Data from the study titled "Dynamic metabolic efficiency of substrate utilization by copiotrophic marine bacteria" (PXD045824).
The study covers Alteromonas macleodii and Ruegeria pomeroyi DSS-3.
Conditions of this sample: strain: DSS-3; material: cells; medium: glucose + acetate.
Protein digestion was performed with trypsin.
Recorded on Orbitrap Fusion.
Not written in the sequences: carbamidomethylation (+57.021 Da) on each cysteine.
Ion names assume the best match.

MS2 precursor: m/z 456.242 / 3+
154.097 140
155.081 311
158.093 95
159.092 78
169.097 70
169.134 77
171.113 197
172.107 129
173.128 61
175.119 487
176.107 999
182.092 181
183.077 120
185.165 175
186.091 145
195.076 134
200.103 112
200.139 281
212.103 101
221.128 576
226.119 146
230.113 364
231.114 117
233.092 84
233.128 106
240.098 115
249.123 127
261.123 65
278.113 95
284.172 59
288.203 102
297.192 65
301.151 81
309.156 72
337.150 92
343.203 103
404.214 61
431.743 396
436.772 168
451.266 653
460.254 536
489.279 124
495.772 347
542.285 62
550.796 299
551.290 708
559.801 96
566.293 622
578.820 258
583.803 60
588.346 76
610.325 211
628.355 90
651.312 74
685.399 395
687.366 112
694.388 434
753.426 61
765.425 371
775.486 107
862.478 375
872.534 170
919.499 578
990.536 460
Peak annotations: 175.119 = y1 +R | 288.203 = y2 +I | 451.266 = y3 +Y | 566.293 = y4 +D | 694.388 = y5 +K | 765.425 = y6 +A | 862.478 = y7 +P | 431.743 = y7++ | 919.499 = y8 +G | 460.254 = y8++ | 990.536 = y9 +A | 495.772 = y9++ | 559.801 = y10++ +Q | 610.325 = y11++ +T | 249.123 = b2 +FT | 158.093 = y1-NH3 | 550.796 = y10-H2O++ | 551.290 = y10-NH3++ | 231.114 = b2-H2O | 221.128 = a2 | 155.081 = internal GP | 169.097 = internal PA | 172.107 = internal QA-CO | 200.103 = internal QA | 200.139 = internal AK | 212.103 = internal TQ-H2O | 226.119 = internal AGP | 230.113 = internal TQ | 297.192 = internal PAK | 301.151 = internal TQA
Candidates:
- FTQAGPAKDYIR (confidence 99%)
Modifications: none | Molecular formula: C62H95N17O18 | Calculated monoisotopic mass: 1365.7041 Da | Matched intensity: 65% | Protein: Phosphoribosylamine--glycine ligase (purD, Q5LTR8) | Residues: 123-134